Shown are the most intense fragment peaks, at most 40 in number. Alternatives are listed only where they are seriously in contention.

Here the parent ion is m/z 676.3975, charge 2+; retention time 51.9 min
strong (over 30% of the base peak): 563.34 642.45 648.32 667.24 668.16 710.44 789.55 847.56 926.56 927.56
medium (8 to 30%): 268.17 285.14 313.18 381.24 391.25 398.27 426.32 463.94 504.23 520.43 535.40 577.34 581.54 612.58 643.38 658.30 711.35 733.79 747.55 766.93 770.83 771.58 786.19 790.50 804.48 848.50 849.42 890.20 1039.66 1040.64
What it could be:
#1 GAALLHFPLASVR (confidence 99%)
PTMs: none
Elemental formula: C63H102N18O15
Matched intensity: 68%
Precursor neutral mass: 1350.780 Da
Identified fragments: 285.14: a4; 313.18: b4; 398.27: a5; 426.32: b5; 463.94: y8^2; 520.43: y9^2; 535.40: a6; 563.34: b6; 612.58: y11^2; 642.45: y6; 643.38: y6 isotope; 648.32: y12^2; 667.24: precursor-18^2; 710.44: b7; 711.35: b7 isotope; 789.55: y7; 790.50: y7 isotope; 926.56: y8; 927.56: y8 isotope; 1039.66: y9; 1040.64: y9 isotope

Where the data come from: Sample organism: Cutibacterium granulosum DSM 20700. The protease here was trypsin. Instrument: Orbitrap Fusion Lumos; fragmentation: CID. Low-resolution MS/MS; allow 0.5 m/z on fragment masses.